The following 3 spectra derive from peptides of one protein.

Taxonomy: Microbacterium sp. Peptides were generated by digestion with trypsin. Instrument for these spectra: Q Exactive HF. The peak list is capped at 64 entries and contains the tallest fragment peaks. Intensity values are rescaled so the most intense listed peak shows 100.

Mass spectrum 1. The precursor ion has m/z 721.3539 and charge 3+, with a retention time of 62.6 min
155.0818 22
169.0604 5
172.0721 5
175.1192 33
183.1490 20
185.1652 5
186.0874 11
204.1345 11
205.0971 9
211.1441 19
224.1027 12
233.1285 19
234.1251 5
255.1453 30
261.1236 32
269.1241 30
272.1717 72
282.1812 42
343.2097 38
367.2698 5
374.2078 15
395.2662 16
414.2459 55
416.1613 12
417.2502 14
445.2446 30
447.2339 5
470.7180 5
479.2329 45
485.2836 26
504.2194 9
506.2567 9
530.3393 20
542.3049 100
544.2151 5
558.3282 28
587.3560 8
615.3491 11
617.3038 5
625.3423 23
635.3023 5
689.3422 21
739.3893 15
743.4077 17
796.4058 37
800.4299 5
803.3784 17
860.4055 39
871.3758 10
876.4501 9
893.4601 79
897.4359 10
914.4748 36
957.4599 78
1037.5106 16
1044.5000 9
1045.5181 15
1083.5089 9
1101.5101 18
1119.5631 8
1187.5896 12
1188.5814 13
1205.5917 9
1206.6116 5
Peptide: YPLALGQGNFGSPGNM(ox)GAAAPR (0.99)
Annotation:
* 175.1192 = y1
* 272.1717 = y2
* 343.2097 = y3
* 414.2459 = y4
* 485.2836 = y5
* 542.3049 = y6
* 689.3422 = y7
* 803.3784 = y8
* 860.4055 = y9
* 957.4599 = y10
* 479.2329 = y10^2+
* 1101.5101 = y12
* 261.1236 = b2
* 374.2078 = b3
* 445.2446 = b4
* 558.3282 = b5
* 615.3491 = b6
* 743.4077 = b7
* 800.4299 = b8
* 914.4748 = b9
* 1205.5917 = b12
* 255.1453 = y2-NH3
* 625.3423 = y7-CH4SO
* 739.3893 = y8-CH4SO
* 796.4058 = y9-CH4SO
* 893.4601 = y10-CH4SO
* 447.2339 = y10-CH4SO^2+
* 470.7180 = y10-NH3^2+
* 1037.5106 = y12-CH4SO
* 1083.5089 = y12-H2O
* 1187.5896 = b12-H2O
* 233.1285 = a2
* 417.2502 = a4
* 587.3560 = a6
* 155.0818 = int PG
* 172.0721 = int GN
* 183.1490 = int PL-CO
* 186.0874 = int GQ
* 205.0971 = int FG
* 211.1441 = int PL
* 269.1241 = int PGN
* 282.1812 = int PLA
* 395.2662 = int PLAL
* 416.1613 = int PGNM(ox)
* 544.2151 = int PGNM(ox)GA

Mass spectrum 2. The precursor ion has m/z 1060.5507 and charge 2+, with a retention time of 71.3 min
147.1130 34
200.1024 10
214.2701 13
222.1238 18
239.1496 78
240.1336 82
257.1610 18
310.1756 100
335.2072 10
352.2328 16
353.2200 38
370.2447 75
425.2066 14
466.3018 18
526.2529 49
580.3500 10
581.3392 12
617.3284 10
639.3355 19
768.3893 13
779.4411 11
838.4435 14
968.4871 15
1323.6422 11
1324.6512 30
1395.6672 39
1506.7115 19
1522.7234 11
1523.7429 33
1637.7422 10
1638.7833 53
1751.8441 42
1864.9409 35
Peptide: QKIIDQANELEAQITDYK (0.99)
Annotation:
* 147.1130 = y1
* 310.1756 = y2
* 425.2066 = y3
* 526.2529 = y4
* 639.3355 = y5
* 838.4435 = y7
* 1323.6422 = y11
* 1522.7234 = y13
* 1637.7422 = y14
* 257.1610 = b2
* 370.2447 = b3
* 239.1496 = b2-H2O
* 240.1336 = b2-NH3
* 352.2328 = b3-H2O
* 353.2200 = b3-NH3
* 466.3018 = b4-NH3
* 580.3500 = b5-H2O
* 581.3392 = b5-NH3
* 779.4411 = b7-H2O
* 200.1024 = int QA

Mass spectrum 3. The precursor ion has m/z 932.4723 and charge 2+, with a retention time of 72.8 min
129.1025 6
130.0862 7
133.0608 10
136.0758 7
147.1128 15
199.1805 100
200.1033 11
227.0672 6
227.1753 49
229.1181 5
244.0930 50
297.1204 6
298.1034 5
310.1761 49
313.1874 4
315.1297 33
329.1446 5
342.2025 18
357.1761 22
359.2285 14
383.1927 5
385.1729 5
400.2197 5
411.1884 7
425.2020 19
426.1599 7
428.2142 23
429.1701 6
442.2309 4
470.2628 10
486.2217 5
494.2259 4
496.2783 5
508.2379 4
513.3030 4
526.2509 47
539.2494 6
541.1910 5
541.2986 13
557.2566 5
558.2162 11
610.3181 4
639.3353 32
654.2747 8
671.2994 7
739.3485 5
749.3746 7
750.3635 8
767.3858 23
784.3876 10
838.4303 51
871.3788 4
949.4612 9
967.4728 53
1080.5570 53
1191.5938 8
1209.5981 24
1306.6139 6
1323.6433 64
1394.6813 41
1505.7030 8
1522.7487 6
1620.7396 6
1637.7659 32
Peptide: IIDQANELEAQITDYK (0.99)
Annotation:
* 147.1128 = y1
* 310.1761 = y2
* 425.2020 = y3
* 526.2509 = y4
* 639.3353 = y5
* 838.4303 = y7
* 967.4728 = y8
* 1080.5570 = y9
* 1209.5981 = y10
* 1323.6433 = y11
* 1394.6813 = y12
* 1522.7487 = y13
* 1637.7659 = y14
* 227.1753 = b2
* 342.2025 = b3
* 470.2628 = b4
* 541.2986 = b5
* 784.3876 = b7
* 129.1025 = y1-H2O
* 130.0862 = y1-NH3
* 508.2379 = y4-H2O
* 750.3635 = y6-NH3
* 949.4612 = y8-H2O
* 1191.5938 = y10-H2O
* 1306.6139 = y11-NH3
* 1505.7030 = y13-NH3
* 1620.7396 = y14-NH3
* 199.1805 = a2
* 513.3030 = a5
* 200.1033 = int QA
* 229.1181 = int ID
* 244.0930 = int DQ
* 313.1874 = int AQI
* 315.1297 = int DQA
* 329.1446 = int EAQ
* 357.1761 = int IDQ
* 428.2142 = int IDQA
* 429.1701 = int DQAN
* 442.2309 = int LEAQ
* 486.2217 = int NELE
* 136.0758 = immonium Y

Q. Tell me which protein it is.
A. DNA gyrase subunit A (gyrA, A0ACD4B600, Microbacterium maritypicum).

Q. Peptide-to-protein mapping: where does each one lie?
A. YPLALGQGNFGSPGNMGAAAPR (108-129), QKIIDQANELEAQITDYK (449-466), IIDQANELEAQITDYK (451-466).

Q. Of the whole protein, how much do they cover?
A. That is 40 of 851 residues, so 5%.